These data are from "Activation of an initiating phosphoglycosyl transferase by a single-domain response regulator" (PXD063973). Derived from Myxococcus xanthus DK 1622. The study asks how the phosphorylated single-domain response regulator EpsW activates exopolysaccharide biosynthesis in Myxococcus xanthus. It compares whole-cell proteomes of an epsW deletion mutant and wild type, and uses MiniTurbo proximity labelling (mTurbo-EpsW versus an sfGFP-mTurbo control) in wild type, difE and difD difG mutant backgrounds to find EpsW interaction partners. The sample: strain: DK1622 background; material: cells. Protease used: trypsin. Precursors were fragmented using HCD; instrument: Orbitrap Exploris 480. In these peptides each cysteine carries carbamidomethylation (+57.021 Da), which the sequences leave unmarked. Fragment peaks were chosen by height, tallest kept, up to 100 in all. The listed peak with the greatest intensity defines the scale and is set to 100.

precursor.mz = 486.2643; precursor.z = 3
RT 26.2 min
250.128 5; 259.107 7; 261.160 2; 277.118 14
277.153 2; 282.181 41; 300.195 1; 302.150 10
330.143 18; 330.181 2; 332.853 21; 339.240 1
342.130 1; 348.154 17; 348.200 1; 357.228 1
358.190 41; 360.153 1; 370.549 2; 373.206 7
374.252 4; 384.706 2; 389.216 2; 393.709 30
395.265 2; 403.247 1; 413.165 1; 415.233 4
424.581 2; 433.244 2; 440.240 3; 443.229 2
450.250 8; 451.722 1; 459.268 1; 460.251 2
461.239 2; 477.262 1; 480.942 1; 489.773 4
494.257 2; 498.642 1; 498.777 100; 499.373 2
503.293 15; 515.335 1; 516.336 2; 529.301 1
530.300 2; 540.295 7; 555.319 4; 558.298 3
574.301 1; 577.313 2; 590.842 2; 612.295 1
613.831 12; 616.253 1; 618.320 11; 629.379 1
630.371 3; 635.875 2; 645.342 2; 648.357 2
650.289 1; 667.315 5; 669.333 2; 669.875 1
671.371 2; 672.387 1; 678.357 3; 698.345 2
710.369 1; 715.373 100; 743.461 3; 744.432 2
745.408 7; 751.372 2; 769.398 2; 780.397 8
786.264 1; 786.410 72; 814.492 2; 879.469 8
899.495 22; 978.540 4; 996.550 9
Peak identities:
ion	m/z
y(3) +AKR	374.252
y(4) +E	503.293
y(5) +D	618.320
y(6) +P	715.373
y(6)²⁺	358.190
y(7) +A	786.410
y(7)²⁺	393.709
y(8) +L	899.495
y(8)²⁺	450.250
y(9) +P	996.550
y(9)²⁺	498.777
y(10)²⁺ +L	555.319
y(10)³⁺	370.549
y(11)²⁺ +A	590.842
b(2) +EF	277.118
b(3) +A	348.154
b(4) +L	461.239
b(6) +PL	671.371
y(3)-NH3	357.228
y(6)-NH3	698.345
y(7)-H2O²⁺	384.706
y(9)-H2O	978.540
y(9)-H2O²⁺	489.773
b(2)-H2O	259.107
b(3)-H2O	330.143
b(4)-H2O	443.229
a(4)	433.244
int ALP	282.181
int PDE	342.130
int ALPL	395.265
int APDE	413.165
int PLAPD	494.257
Candidates: {"EFALPLAPDEAKR": "almost certain, 99%"}
Elemental formula: C66H105N17O20
Bond coverage: 9 of 12
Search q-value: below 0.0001
Protein: Glutamate synthase, small subunit (MXAN_3918, Q1D5H5)
Protein positions: 29-41
Organism: Myxococcus xanthus
Observed mass: 1455.771 Da